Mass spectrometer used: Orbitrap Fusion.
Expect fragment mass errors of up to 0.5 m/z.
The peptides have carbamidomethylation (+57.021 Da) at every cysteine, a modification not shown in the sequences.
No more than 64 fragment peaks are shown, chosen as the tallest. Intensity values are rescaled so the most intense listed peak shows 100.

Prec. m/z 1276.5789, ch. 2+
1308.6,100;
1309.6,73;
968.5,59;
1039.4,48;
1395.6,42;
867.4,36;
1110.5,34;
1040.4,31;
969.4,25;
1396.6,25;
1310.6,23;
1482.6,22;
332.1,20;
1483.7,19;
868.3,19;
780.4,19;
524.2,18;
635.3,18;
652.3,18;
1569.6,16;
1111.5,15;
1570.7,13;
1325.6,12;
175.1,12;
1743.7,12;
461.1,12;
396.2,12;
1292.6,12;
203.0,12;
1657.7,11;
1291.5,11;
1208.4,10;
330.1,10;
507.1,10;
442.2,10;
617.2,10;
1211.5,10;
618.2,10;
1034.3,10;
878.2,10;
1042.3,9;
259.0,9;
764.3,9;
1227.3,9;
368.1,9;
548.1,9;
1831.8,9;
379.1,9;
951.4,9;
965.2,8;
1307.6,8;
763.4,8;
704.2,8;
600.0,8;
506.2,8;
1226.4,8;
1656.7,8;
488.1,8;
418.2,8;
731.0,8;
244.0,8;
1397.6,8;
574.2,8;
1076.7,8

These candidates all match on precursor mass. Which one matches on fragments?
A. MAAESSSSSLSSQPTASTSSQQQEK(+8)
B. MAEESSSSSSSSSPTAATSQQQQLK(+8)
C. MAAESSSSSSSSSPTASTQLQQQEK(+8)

MAEESSSSSSSSSPTAATSQQQQLK(+8), candidate B. The number of matched b and y ions is 3 for A, 20 for B and 2 for C.

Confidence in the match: 0.99
Explained peaks: 396.2 y_3; 524.2 y_4; 652.3 y_5; 780.4 y_6; 867.4 y_7; 968.5 y_8; 1039.4 y_9; 1110.5 y_10; 1211.5 y_11; 1308.6 y_12; 1395.6 y_13; 1482.6 y_14; 1569.6 y_15; 1656.7 y_16; 1743.7 y_17; 203.0 b_2; 332.1 b_3; 461.1 b_4; 548.1 b_5; 379.1 y_3-NH3; 506.2 y_4-H2O; 507.1 y_4-NH3; 635.3 y_5-NH3; 763.4 y_6-NH3; 951.4 y_8-NH3; 1291.5 y_12-NH3; 617.2 b_6-H2O; 704.2 b_7-H2O; 878.2 b_9-H2O; 965.2 b_10-H2O; 1226.4 b_13-H2O; 175.1 a_2; 1042.3 a_11; 868.3 y_7 isotope; 969.4 y_8 isotope; 1040.4 y_9 isotope; 1111.5 y_10 isotope; 1309.6 y_12 isotope; 1396.6 y_13 isotope; 1483.7 y_14 isotope; 1570.7 y_15 isotope